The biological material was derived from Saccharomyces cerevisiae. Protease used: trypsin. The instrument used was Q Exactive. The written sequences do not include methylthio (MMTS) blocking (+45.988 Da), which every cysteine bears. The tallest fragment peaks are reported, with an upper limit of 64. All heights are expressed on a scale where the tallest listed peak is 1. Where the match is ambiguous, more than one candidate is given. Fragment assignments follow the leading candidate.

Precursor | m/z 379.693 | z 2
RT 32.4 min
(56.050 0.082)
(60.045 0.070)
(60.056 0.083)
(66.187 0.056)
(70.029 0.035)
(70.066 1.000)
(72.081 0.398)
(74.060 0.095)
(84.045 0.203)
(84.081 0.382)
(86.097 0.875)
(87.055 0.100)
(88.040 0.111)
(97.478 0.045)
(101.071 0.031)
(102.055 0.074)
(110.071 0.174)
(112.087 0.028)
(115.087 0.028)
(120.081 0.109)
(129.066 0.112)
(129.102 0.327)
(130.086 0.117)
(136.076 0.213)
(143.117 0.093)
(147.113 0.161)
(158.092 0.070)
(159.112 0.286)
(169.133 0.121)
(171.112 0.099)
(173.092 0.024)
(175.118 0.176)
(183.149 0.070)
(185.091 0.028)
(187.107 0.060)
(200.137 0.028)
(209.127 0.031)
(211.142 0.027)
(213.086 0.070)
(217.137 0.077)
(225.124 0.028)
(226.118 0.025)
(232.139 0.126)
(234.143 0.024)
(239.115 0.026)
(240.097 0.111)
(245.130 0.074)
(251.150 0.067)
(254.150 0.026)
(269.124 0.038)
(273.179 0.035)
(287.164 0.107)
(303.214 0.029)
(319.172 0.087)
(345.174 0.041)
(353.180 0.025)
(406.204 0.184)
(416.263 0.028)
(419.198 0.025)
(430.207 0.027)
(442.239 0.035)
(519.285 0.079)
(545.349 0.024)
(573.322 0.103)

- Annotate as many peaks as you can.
  175.12 → y1 +R
232.14 → y2 +G
319.17 → y3 +S
406.20 → y4 +S
519.29 → y5 +L
240.10 → b2 +[Gln->pyro-Glu]-QQ
353.18 → b3 +L
158.09 → y1-NH3
84.05 → a1
345.17 → int. LSSG
60.05 → imm. S
86.10 → imm. L/I
101.07 → imm. Q
112.09 → imm. R-NH3

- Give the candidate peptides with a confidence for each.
  [Gln->pyro-Glu]-QQLSSGR
Probability: 0.99

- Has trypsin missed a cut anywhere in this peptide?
  Missed cleavages: none.